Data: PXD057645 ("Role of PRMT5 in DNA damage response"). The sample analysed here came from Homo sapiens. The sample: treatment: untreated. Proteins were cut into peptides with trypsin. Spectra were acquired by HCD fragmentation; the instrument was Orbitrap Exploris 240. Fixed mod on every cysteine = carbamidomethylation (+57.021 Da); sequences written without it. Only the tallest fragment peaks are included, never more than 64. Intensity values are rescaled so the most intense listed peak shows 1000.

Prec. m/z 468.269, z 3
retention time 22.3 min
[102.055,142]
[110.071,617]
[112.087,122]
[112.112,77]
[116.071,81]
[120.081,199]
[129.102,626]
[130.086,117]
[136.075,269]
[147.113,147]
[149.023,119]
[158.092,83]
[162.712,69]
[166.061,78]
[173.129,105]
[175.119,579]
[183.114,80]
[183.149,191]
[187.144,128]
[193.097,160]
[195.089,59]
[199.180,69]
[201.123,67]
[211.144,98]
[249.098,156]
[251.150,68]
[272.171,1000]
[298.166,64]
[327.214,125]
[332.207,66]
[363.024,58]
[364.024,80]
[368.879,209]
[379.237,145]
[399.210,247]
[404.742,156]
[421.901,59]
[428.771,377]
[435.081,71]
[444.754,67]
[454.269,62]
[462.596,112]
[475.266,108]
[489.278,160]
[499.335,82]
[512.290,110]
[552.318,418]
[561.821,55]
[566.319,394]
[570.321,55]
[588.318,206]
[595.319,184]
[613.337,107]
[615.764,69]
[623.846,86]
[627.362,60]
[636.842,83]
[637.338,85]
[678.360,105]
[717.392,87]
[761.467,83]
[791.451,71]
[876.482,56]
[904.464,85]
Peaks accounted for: y1 (175.12) | y2 (272.17) | y5 (595.32) | y5^2 (298.17) | y8^2 (475.27) | y11^3 (421.90) | b2 (211.14) | b7^2 (404.74) | b10^2 (566.32) | y1-NH3 (158.09) | y10-NH3^2 (588.32) | b7-NH3 (791.45) | b8-NH3^2 (444.75) | a1 (112.11) | a2 (183.15) | prec-NH3^3 (462.60) | internal-PTRPPE (678.36) | E immonium (102.06) | R-NH3 immonium (112.09)
Likeliest peptide: (+26.02)-LASRPTRPPEPR
P(correct): 35%
Competing matches: none of these, 65%
Measured neutral mass: 1401.785 Da